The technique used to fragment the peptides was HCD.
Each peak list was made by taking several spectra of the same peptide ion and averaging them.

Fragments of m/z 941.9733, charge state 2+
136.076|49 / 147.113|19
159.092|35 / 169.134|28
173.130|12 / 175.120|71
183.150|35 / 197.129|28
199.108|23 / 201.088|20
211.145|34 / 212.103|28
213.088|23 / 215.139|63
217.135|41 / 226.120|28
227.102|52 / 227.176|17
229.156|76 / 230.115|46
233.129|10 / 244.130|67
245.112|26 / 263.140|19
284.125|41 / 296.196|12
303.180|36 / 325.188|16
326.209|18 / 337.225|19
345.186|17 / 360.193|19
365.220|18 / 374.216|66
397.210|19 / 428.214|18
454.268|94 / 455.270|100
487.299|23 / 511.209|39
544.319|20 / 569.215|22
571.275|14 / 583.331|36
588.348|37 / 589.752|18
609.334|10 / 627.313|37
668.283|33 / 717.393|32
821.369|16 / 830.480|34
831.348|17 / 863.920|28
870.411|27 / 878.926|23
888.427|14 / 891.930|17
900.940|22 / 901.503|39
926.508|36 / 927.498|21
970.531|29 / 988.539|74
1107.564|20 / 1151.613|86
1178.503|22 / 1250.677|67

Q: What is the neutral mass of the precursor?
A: It is 1881.932 Da, since (m/z − 1.00728) × 2 gives that value.

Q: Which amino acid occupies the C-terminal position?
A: R (arginine).

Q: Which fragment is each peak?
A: y(10) 1151.613; y(9) 988.539; y(1) 175.120; y(11) 1250.677; y(3) 374.216; imm. Y 136.076; y(8) 901.503; y(5) 588.348; y(2) 303.180; y(7) 830.480; y(6) 717.393; y(9)-H2O 970.531; y(4) 487.299

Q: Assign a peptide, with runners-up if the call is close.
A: STAE(+43.99)SIVYSALETLAQR (99%)